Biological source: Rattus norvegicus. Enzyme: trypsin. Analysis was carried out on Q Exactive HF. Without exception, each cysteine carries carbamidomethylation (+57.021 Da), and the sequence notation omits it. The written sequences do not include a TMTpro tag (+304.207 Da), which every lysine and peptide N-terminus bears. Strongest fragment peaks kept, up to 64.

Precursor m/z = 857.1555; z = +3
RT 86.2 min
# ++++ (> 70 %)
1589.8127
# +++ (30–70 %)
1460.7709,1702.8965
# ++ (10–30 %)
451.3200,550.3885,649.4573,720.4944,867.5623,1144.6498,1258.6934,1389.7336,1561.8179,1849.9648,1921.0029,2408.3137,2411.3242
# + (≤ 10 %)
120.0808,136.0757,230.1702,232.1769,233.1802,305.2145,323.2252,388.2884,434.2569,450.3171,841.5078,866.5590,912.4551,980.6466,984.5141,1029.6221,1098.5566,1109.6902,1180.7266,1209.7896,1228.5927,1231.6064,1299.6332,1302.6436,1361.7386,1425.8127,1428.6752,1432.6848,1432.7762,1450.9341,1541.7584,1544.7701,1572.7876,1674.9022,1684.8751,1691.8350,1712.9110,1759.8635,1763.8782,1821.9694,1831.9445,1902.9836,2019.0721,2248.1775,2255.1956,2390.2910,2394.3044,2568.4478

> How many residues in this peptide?
14 residues long.

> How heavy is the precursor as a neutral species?
Applying (m/z − 1.00728) × 3 yields 2568.445 Da.

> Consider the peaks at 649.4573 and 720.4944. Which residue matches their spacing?
For a gap of 71.0371, the match is alanine (A), with residue mass 71.0371.

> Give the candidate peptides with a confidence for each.
EKYDNMAELFAVVK (99%)

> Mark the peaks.
y1 = 451.3200; y2 = 550.3885; y3 = 649.4573; y4 = 720.4944; y5 = 867.5623; y6 = 980.6466; y7 = 1109.6902; y8 = 1180.7266; y10 = 1425.8127; b1 = 434.2569; b2 = 866.5590; b3 = 1029.6221; b4 = 1144.6498; b5 = 1258.6934; b6 = 1389.7336; b7 = 1460.7709; b8 = 1589.8127; b9 = 1702.8965; b10 = 1849.9648; b11 = 1921.0029; b8-NH3 = 1572.7876; b9-H2O = 1684.8751; b10-H2O = 1831.9445; b11-H2O = 1902.9836; a6 = 1361.7386; a7 = 1432.7762; a8 = 1561.8179; a9 = 1674.9022; a10 = 1821.9694; Imm-F = 120.0808; Imm-Y = 136.0757; intact tag = 305.2145

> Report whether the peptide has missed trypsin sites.
1 missed: after K2.

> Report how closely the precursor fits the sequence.
Error in ppm: +0.1 (calculated m/z 857.1554).